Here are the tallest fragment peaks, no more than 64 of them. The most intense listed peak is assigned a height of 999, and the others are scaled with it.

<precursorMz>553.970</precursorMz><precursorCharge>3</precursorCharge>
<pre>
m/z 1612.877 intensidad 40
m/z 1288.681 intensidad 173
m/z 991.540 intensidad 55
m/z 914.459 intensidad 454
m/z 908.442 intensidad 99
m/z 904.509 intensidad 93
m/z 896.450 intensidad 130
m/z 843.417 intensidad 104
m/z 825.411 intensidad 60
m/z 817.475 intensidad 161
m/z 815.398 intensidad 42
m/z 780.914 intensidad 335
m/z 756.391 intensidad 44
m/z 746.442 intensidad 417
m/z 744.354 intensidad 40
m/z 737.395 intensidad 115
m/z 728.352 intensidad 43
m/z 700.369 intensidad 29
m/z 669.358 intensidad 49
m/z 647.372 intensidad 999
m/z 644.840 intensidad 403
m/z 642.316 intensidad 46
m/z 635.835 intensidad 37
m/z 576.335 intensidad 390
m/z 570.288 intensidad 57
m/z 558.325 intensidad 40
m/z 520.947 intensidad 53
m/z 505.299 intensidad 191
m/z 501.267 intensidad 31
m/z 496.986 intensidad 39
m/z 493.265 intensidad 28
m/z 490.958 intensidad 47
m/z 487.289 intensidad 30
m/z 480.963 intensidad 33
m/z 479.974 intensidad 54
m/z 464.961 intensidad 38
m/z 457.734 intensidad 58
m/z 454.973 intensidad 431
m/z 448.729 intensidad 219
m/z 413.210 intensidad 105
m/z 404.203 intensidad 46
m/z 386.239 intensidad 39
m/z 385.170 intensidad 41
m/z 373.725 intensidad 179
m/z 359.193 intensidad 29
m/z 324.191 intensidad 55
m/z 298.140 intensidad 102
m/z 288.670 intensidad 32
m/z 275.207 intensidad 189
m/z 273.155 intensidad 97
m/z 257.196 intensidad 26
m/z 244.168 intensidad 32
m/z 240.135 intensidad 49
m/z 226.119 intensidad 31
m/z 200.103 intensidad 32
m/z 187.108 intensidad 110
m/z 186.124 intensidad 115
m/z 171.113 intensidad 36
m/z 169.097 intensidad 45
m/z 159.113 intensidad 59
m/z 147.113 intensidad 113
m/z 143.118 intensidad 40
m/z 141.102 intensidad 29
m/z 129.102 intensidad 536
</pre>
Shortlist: {"VSGKPAESSAVAATEKK": 0.99}
Intensity explained: 84%
From protein: NADH dehydrogenase [ubiquinone] 1 alpha subcomplex subunit 7 (NDUFA7, O95182)
Taxon: Homo sapiens
Residues whose order the peaks leave open: G3-K4, P5-E7, T14-E15
Annotation:
- 129.10: y(1)-H2O
- 143.12: int AV-CO
- 147.11: y(1)
- 159.11: a(2)
- 169.10: b(2)-H2O
- 171.11: int AV
- 186.12: int GK
- 187.11: b(2)
- 226.12: b(3)-H2O
- 257.20: y(2)-H2O
- 273.16: int SGK
- 275.21: y(2)
- 288.67: y(5)^2
- 298.14: int PAE
- 324.19: y(6)^2
- 359.19: int TEK
- 373.73: y(7)^2
- 385.17: int PAES
- 386.24: y(3)-H2O
- 413.21: b(9)-H2O^2
- 448.73: b(10)-H2O^2
- 457.73: b(10)^2
- 487.29: y(4)-H2O
- 505.30: y(4)
- 520.95: y(16)^3
- 558.33: y(5)-H2O
- 576.34: y(5)
- 635.84: y(13)-H2O^2
- 644.84: y(13)^2
- 647.37: y(6)
- 669.36: b(7)
- 700.37: y(14)-NH3^2
- 737.40: y(15)^2
- 746.44: y(7)
- 756.39: b(8)
- 780.91: y(16)^2
- 817.48: y(8)
- 825.41: b(9)-H2O
- 843.42: b(9)
- 896.45: b(10)-H2O
- 904.51: y(9)
- 914.46: b(10)
- 991.54: y(10)
- 1288.68: y(13)

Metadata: The sample comes from Homo sapiens. These are HCD spectra.